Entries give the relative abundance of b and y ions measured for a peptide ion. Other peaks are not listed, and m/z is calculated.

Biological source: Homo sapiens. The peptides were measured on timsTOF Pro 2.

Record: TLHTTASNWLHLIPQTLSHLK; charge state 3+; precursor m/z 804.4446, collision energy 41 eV
260.197   21 "y2"; 352.198   82 "b3"; 397.256   22 "y3"; 453.246   59 "b4"; 462.269   48 "y8++"; 484.288   19 "y4"; 554.293   20 "b5"; 563.288   32 "b10++";
575.353   31 "y10++"; 597.372   21 "y5"; 625.330   11 "b6"; 631.817   81 "b11++"; 643.883   40 "y11++"; 688.359   94 "b12++"; 698.420   13 "y6"; 712.362   51 "b7";
744.902   63 "b13++"; 793.428   29 "b14++"; 826.405   22 "b8"; 894.002   21 "y15++"; 923.531   100 "y8"; 929.520   9 "y16++"; 980.044   52 "y17++"; 1008.039   25 "b18++";
1012.485   31 "b9"; 1030.568   66 "y18++"; 1036.615   33 "y9"; 1099.097   30 "y19++"; 1125.569   40 "b10"; 1149.699   34 "y10"; 1286.758   14 "y11"; 1488.796   7 "b13"

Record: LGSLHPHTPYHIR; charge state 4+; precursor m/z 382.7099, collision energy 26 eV
288.203   49 "y2"; 425.262   34 "y3"; 462.246   50 "y7++"; 510.772   100 "y8++"; 588.325   23 "y4"; 685.378   35 "y5"; 742.399   30 "b7"; 786.426   30 "y6";
923.485   35 "y7"; 1020.537   76 "y8"

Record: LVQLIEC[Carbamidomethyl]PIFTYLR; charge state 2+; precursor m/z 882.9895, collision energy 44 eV
341.218   73 "b3"; 451.266   26 "y3"; 454.302   100 "b4"; 552.314   25 "y4"; 567.386   35 "b5"; 696.429   30 "b6"; 699.382   36 "y5"; 812.466   36 "y6";
856.460   7 "b7"; 909.519   82 "y7"; 953.512   17 "b8"; 1066.597   4 "b9"; 1069.550   44 "y8"; 1198.593   53 "y9"; 1311.677   36 "y10"; 1314.713   16 "b11";
1424.761   16 "y11"; 1552.819   14 "y12"

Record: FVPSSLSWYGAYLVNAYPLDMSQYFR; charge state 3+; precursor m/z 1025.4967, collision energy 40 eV
485.251   47 "y3"; 578.776   83 "y9++"; 613.309   42 "y4"; 631.345   47 "b6"; 660.308   63 "y10++"; 700.341   57 "y5"; 718.377   60 "b7"; 752.848   67 "y12++";
831.382   48 "y6"; 946.409   66 "y7"; 1004.485   100 "y17++"; 1086.017   72 "y18++"; 1156.546   69 "y9"; 1319.609   67 "y10"; 1390.646   61 "y11"

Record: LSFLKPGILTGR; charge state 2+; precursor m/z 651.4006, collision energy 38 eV
348.192   25 "b3"; 446.272   18 "y4"; 461.276   30 "b4"; 559.356   20 "y5"; 589.371   15 "b5"; 616.378   20 "y6"; 686.424   18 "b6"; 713.430   100 "y7";
841.525   35 "y8"; 856.529   17 "b8"; 954.609   22 "y9"; 1101.678   11 "y10"

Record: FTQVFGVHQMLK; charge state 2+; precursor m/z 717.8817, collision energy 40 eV
249.123   57 "b2"; 377.182   77 "b3"; 476.250   37 "b4"; 519.296   66 "y4"; 623.319   31 "b5"; 656.355   45 "y5"; 812.445   22 "y7"; 959.513   59 "y8";
1058.582   100 "y9"; 1186.640   68 "y10"

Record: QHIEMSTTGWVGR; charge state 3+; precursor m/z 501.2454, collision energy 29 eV
331.209   90 "y3"; 379.209   94 "b3"; 493.224   35 "b9++"; 508.251   20 "b4"; 517.288   100 "y4"; 574.310   70 "y5"; 639.292   96 "b5"; 675.357   34 "y6";
726.324   30 "b6"; 776.405   51 "y7"; 863.437   60 "y8"

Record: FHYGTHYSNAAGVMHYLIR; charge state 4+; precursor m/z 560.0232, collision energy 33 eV
285.135   52 "b2"; 288.203   18 "y2"; 351.208   24 "y5++"; 401.287   10 "y3"; 416.729   26 "y6++"; 448.198   14 "b3"; 453.698   20 "b7++"; 494.773   26 "y8++";
497.214   40 "b8++"; 505.219   13 "b4"; 530.292   14 "y9++"; 554.236   17 "b9++"; 564.350   100 "y4"; 565.811   36 "y10++"; 589.754   21 "b10++"; 606.267   17 "b5";
625.273   18 "b11++"; 653.784   38 "b12++"; 666.348   30 "y12++"; 701.409   51 "y5"; 703.318   14 "b13++"; 743.326   38 "b6"; 747.880   19 "y13++"; 768.838   20 "b14++";
816.409   20 "y14++"; 832.450   43 "y6"; 837.368   2 "b15++"; 931.518   11 "y7"; 988.540   20 "y8"; 1059.577   3 "y9"; 1107.464   16 "b9"; 1130.614   22 "y10";
1306.560   20 "b12"; 1405.628   2 "b13"